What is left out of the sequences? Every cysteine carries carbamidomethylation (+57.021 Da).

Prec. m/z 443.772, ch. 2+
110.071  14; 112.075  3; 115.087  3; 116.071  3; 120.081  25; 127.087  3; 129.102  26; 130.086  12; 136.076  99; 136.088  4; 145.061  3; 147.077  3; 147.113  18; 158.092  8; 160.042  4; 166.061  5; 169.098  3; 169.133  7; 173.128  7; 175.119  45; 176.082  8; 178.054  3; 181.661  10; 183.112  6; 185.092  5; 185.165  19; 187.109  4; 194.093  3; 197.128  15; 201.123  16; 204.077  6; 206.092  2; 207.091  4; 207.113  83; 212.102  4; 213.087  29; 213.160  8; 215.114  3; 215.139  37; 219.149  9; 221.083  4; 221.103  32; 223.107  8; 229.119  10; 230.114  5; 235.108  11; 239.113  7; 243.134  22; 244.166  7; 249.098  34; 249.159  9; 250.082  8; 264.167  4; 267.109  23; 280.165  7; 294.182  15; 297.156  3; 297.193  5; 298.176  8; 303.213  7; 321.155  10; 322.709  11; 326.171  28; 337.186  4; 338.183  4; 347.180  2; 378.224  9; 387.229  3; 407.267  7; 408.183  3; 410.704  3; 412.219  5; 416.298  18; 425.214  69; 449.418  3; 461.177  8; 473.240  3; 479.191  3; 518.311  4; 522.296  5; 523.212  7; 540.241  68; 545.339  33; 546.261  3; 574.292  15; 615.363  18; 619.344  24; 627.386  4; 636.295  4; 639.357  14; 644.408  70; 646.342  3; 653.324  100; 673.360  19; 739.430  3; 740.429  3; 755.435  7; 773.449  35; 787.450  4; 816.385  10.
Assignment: LEVEIKR, probability 99%
Mods: none | Monoisotopic mass: 885.5284 Da | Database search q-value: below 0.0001 | From protein: DNA gyrase subunit B (gyrB, P9WG45) | Residues: 135-141 | Taxon: Mycobacterium tuberculosis | Neutral mass: 885.529 Da | Residues the ladder does not order: none
Matched peaks: {"y_5": 644.408, "y_1": 175.119, "a_2": 215.139, "y_6": 773.449, "y_4": 545.339, "b_2": 243.134, "y_3": 416.298, "y_5^2+": 322.709, "y_6-18^2+": 378.224, "y_1-17": 158.092, "y_6-18": 755.435, "y_2": 303.213, "y_5-17": 627.386, "y_4-18^2+": 264.167, "y_6^2+": 387.229}
Looks chimeric with: AYIDSYR (2+, m/z 444.22): b_2 235.108, y_2 338.183, y_3 425.214, y_4 540.241, y_5 653.324, y_6 816.385

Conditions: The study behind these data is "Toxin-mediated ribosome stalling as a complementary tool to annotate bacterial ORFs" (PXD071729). Sampled organism(s): Mycobacterium tuberculosis H37Rv. Cleavage enzyme: trypsin. Note that the instrument was Orbitrap Eclipse.